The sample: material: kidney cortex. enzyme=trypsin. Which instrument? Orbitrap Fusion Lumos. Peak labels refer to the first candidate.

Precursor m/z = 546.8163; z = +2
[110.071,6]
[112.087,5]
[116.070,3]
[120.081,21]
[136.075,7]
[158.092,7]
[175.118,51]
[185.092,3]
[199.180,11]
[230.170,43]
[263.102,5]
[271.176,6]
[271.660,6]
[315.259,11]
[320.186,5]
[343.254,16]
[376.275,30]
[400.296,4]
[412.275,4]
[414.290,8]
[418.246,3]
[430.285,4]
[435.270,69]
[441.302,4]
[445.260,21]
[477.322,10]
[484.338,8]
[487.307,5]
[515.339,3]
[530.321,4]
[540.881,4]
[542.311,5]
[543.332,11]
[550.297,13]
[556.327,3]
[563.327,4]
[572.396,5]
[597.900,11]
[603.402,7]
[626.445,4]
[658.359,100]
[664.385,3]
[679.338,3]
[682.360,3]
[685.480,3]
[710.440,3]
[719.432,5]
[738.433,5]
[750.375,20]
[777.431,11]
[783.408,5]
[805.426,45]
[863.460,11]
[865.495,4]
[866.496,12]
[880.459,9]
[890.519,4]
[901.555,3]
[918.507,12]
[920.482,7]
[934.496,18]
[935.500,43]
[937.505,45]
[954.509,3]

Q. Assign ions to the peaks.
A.
175.118 y1 +R
435.270 y3 +FL
550.297 y4 +D
679.338 y5 +E
750.375 y6 +A
343.254 b1 +[TMT6plex]-L
414.290 b2 +A
543.332 b3 +E
658.359 b4 +D
805.426 b5 +F
918.507 b6 +L
158.092 y1-NH3
271.176 y2-NH3
418.246 y3-NH3
315.259 a1
515.339 a3
777.431 a5
890.519 a6
263.102 int(DF)
112.087 Imm-R-NH3
120.081 Imm-F
230.170 intact tag

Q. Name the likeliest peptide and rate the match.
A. [TMT6plex]-LAEDFLR
Estimated probability: 99%

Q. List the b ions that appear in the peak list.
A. b1, b2, b3, b4, b5 and b6.